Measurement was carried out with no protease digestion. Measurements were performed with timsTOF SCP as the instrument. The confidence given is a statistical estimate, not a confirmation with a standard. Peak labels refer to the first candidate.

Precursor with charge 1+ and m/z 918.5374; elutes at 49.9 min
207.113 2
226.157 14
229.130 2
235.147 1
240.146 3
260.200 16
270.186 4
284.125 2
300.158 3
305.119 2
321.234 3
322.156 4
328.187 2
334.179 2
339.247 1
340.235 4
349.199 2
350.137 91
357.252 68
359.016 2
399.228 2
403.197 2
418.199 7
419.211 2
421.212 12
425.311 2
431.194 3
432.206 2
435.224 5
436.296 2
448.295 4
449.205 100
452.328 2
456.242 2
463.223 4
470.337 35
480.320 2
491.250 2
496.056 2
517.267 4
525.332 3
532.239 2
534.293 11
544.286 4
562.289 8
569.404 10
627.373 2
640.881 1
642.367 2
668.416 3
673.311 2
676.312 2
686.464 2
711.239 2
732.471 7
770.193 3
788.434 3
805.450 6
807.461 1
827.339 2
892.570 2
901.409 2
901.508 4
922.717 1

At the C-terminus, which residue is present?
L/I, leucine or isoleucine.

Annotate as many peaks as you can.
m/z 226.157: int(PK)
m/z 260.200: y2
m/z 334.179: int(AYV)
m/z 339.247: y3-H2O
m/z 350.137: b3
m/z 357.252: y3
m/z 421.212: a4
m/z 431.194: b4-H2O
m/z 449.205: b4
m/z 452.328: y4-H2O
m/z 470.337: y4
m/z 534.293: a5
m/z 544.286: b5-H2O
m/z 562.289: b5
m/z 569.404: y5
m/z 732.471: y6
m/z 901.508: p-NH3

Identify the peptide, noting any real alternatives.
#1 DAYVLPKL: 0.99